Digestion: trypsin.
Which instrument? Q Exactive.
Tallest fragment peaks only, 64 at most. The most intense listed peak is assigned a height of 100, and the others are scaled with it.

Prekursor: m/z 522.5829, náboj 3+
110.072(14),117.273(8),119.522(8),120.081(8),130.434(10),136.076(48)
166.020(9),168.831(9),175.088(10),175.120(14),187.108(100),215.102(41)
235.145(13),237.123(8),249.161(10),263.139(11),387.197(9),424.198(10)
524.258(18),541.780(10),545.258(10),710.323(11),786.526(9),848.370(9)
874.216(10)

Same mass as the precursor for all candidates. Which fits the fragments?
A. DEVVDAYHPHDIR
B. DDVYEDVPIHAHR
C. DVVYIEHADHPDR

Answer: C
Number of matched b and y ions: 1 for A, 1 for B and 7 for C.

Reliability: 99%
Marked peaks: 187.11 (a2), 136.08 (imm(Y)), 215.10 (b2), 524.26 (y4), 110.07 (imm(H)), 175.12 (y1), 235.15 (VY-CO internal), 710.32 (y6), 263.14 (VY internal), 545.26 (y9^2+), 424.20 (y7^2+), 387.20 (y3)